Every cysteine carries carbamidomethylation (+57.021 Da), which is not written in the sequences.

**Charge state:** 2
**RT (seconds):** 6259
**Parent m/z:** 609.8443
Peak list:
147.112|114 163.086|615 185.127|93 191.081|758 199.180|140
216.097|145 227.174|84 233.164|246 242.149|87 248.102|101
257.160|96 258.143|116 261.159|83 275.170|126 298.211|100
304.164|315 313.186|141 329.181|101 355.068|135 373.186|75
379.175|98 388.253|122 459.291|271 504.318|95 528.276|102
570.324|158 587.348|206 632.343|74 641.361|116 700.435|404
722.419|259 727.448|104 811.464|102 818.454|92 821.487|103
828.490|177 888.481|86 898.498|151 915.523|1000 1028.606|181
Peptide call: (carb)-FISQLQALQK - almost certain
Molecular formula: C55H91N15O16
Error: -2.3 ppm
Bond coverage: 9 of 9
Residues the ladder does not order: none
Labelled peaks: 147.112 [y1+] | 275.170 [y2+] | 388.253 [y3+] | 459.291 [y4+] | 587.348 [y5+] | 700.435 [y6+] | 828.490 [y7+] | 915.523 [y8+] | 1028.606 [y9+] | 191.081 [b1+] | 304.164 [b2+] | 632.343 [b5+] | 257.160 [y2-H2O+] | 258.143 [y2-NH3+] | 570.324 [y5-NH3+] | 811.464 [y7-NH3+] | 898.498 [y8-NH3+] | 373.186 [b3-H2O+] | 163.086 [a1+] | 185.127 [int. AL] | 216.097 [int. SQ] | 242.149 [int. QL] | 313.186 [int. LQA] | 329.181 [int. ISQ]

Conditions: Sample organism: Homo sapiens. The sample: strain: NB4; material: cells; medium: RPMI-1640; method: label-free nanoLC-MS/MS, Q Exactive, Top10 HCD. The proteins were cleaved with trypsin. The fragments were produced by HCD.